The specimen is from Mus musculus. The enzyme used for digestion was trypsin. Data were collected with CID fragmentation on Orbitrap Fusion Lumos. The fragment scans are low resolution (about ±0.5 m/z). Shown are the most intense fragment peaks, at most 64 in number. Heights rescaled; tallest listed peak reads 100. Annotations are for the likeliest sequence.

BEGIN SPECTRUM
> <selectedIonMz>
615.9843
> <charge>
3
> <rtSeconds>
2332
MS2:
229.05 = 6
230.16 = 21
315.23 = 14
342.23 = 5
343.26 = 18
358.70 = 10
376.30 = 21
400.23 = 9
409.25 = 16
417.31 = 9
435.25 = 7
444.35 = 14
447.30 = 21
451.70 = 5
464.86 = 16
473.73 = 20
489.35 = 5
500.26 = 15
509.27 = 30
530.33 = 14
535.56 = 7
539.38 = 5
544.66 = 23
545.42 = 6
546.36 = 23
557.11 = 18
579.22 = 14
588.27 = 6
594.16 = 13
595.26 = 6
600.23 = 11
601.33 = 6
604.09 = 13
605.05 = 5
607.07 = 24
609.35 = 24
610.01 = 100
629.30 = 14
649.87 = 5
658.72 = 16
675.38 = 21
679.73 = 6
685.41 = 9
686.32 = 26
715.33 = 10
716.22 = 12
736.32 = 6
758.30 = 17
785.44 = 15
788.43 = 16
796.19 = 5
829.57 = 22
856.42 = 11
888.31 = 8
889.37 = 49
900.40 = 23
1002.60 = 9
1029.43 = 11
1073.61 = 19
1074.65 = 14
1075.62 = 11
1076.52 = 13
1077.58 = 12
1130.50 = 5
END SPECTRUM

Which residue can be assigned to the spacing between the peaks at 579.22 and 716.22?
Observed 137.00, residue mass 137.06, matched to histidine (H).

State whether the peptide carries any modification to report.
Yes. Reportable: a TMT 6/10/11-plex tag on the N-terminus.

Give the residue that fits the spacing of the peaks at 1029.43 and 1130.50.
Taking the difference yields 101.07, in agreement with threonine (T), residue mass 101.05.

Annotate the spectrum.
530.33 y4; 629.30 y5; 315.23 y5++; 758.30 y6; 829.57 y7; 900.40 y8; 1029.43 y9; 1130.50 y10; 579.22 b3; 716.22 b4; 358.70 b4++; 409.25 b5++; 473.73 b6++; 509.27 b7++; 544.66 b8++; 609.35 b9++; 658.72 b10++; 715.33 b11++; 500.26 b7-H2O++; 600.23 b9-H2O++; 649.87 b10-H2O++; 400.23 y3-NH3 or b5-H2O++; 417.31 y3 or y11-H2O+++; 610.01 p-H2O+++

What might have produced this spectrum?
{"[TMT6plex]-MSMHTEAAEVLLER": "almost certain"}

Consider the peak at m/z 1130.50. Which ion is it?
m/z 1130.50 is y10: the last 10 residues (TEAAEVLLER), charge 1+.

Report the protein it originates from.
3-hydroxyisobutyryl-CoA hydrolase, mitochondrial (Hibch, Q8QZS1), residues 28 to 41.